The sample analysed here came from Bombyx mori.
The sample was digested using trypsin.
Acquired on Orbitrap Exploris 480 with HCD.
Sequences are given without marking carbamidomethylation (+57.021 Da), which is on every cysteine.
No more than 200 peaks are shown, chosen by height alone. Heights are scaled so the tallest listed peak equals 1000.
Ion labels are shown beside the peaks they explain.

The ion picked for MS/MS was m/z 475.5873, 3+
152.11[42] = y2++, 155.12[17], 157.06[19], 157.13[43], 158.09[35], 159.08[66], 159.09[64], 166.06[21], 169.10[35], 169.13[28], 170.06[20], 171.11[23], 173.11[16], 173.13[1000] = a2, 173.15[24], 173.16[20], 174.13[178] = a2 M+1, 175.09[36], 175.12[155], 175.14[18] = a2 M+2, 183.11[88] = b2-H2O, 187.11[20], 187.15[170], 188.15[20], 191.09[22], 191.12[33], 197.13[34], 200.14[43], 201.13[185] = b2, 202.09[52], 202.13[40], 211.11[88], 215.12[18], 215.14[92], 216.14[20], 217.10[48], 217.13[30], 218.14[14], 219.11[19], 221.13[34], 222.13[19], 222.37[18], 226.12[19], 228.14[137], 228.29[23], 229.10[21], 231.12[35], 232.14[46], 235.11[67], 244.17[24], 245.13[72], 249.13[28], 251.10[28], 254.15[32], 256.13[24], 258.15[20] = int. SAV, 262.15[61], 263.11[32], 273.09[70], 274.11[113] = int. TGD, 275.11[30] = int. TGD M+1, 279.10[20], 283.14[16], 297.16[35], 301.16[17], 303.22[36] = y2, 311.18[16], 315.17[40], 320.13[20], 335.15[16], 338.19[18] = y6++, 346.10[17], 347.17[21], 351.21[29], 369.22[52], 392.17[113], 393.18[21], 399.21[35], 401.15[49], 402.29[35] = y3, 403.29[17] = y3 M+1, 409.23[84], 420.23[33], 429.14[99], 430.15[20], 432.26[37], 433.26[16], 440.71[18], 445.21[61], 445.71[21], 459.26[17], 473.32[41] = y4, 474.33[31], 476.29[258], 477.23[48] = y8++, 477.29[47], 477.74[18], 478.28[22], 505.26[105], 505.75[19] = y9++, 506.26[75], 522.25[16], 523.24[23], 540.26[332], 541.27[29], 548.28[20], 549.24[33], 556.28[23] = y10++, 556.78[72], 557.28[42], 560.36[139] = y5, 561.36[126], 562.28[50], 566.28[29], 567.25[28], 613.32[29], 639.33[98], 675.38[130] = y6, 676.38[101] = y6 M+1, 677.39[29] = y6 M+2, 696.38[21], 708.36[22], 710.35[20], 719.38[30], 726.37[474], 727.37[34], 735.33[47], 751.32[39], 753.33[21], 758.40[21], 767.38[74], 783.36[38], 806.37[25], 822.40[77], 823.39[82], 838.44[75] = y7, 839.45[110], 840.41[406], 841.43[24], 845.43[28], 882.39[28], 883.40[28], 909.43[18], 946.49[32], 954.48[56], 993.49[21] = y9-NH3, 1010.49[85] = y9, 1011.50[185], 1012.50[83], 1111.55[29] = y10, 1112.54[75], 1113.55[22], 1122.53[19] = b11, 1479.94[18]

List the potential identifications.
SILTGDYDSAVRK
How sure: confident